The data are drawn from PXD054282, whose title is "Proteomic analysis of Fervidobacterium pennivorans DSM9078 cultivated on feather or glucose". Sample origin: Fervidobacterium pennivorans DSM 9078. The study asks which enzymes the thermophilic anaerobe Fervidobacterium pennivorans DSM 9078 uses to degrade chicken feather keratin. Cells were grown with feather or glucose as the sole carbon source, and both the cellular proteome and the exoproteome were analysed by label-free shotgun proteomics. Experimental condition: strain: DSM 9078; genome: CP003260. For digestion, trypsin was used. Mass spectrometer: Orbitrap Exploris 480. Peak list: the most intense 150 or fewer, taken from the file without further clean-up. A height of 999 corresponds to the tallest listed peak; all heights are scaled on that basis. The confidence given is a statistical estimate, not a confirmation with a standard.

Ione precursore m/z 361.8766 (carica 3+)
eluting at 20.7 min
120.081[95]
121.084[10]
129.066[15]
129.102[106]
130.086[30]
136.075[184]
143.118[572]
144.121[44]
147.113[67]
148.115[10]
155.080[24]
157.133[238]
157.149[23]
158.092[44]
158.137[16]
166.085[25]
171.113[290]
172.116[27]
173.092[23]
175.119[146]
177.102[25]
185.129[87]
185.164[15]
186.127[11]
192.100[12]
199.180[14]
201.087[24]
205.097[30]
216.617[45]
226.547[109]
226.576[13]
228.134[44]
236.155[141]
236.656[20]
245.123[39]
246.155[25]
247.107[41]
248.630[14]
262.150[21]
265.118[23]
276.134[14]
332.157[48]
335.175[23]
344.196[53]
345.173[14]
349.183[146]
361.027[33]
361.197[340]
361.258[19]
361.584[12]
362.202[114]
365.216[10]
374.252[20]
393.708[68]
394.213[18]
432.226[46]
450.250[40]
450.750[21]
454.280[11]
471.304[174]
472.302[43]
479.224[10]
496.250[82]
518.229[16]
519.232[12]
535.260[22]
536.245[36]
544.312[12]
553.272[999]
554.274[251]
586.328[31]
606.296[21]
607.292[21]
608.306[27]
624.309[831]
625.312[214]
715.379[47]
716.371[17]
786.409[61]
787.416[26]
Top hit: AIIAEDPKAR
Assignment confidence: 0.99
Competing matches: none in contention
PTMs: none
Calculated mass: 1082.6084 Da
Share of listed intensity explained: 20%
Bond coverage: 7 of 9
Protein: S-adenosylmethionine synthase (metK, H9UAG0)
Protein positions: 29-38
Neutral mass: 1082.608 Da
Peptide ends: one end was not made by the enzyme
Peak identities:
y1 175.119
y2 246.155
y3 374.252
y4 471.304
y4++ 236.155
y5 586.328
y7 786.409
y7++ 393.708
y8++ 450.250
b2 185.129
y1-NH3 158.092
y4-NH3 454.280
y6-H2O++ 349.183
a2 157.133
a2 M+1 158.137
y4++ M+1 236.656
y7++ M+1 394.213
y8++ M+1 450.750
y7 M+1 787.416